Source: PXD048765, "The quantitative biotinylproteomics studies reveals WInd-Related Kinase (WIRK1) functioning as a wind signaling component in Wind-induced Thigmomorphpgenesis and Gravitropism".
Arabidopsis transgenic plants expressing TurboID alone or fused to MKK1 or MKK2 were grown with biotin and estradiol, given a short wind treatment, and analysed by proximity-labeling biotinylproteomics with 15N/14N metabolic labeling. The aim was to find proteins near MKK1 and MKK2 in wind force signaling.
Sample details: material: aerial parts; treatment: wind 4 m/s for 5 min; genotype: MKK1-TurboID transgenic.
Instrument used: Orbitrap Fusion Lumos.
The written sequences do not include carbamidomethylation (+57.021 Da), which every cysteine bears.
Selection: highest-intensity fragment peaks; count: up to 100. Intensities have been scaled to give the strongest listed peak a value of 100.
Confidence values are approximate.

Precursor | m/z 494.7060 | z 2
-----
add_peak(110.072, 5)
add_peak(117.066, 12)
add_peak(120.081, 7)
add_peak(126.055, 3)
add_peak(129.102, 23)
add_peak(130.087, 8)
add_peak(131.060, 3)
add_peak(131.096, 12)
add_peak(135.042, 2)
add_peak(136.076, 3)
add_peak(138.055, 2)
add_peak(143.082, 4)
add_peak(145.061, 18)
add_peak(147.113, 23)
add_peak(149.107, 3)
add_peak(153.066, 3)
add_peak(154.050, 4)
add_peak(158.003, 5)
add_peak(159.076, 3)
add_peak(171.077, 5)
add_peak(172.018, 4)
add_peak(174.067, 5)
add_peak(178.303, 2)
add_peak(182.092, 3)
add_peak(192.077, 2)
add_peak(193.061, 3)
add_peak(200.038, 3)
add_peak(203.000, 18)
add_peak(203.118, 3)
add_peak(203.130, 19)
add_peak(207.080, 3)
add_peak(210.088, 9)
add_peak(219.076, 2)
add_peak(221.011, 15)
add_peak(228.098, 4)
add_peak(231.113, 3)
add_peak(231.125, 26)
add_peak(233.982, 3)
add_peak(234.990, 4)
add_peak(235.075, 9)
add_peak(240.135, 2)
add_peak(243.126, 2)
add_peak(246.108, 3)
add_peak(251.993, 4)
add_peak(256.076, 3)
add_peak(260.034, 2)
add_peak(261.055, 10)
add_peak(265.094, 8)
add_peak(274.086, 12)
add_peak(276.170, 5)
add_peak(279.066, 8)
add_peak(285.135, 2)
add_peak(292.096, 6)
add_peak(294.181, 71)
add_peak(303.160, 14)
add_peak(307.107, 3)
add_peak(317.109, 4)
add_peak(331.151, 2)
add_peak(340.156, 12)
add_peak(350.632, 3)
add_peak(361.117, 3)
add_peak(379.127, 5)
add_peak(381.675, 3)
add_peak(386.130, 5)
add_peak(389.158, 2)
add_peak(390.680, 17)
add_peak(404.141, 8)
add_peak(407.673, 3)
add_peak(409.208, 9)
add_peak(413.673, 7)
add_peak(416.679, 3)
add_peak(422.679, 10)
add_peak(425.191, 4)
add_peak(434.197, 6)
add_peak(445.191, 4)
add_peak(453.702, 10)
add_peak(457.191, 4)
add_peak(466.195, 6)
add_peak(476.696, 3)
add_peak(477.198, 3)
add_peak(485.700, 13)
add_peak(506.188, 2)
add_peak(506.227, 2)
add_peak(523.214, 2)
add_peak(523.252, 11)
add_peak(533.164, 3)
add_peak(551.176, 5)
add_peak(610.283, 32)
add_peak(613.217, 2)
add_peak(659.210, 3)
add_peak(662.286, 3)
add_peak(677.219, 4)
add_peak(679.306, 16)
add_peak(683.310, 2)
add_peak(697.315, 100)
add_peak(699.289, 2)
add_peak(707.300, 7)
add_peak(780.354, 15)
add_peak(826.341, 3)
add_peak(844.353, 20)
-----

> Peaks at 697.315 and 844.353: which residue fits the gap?
Gap of 147.038 observed, consistent with residue mass 147.035 for methionine (M) with oxidation.

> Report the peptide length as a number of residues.
The peptide is 9 residues long.

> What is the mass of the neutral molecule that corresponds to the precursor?
In daltons, 987.397, from (m/z − 1.00728) × 2.

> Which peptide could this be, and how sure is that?
GSM[Oxidation]SSNDFK
Chance of being right: 0.99
Also possible: n/a

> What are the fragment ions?
147.11,y1
294.18,y2
409.21,y3
523.25,y4
610.28,y5
697.32,y6
844.35,y7
422.68,y7^2+
466.20,y8^2+
145.06,b2
292.10,b3
379.13,b4
129.10,y1-H2O
130.09,y1-NH3
276.17,y2-H2O
506.23,y4-NH3
679.31,y6-H2O
340.16,y6-H2O^2+
780.35,y7-CH4SO
826.34,y7-H2O
390.68,y7-CH4SO^2+
413.67,y7-H2O^2+
434.20,y8-CH4SO^2+
457.19,y8-H2O^2+
228.10,b3-CH4SO
274.09,b3-H2O
361.12,b4-H2O
677.22,b7-H2O
117.07,a2
485.70,precursor-H2O^2+
207.08,int. SM[Oxidation]-CO
235.08,int. SM[Oxidation]
317.11,int. SND
404.14,int. SSND
120.08,imm(F)

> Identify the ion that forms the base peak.
Ion y6 is the peak at m/z 697.315: the last 6 residues (SSNDFK), charge 1+.

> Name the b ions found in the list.
b2, b3 and b4.

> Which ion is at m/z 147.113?
The m/z 147.113 peak is y1, meaning the last residue (K), charge 1+.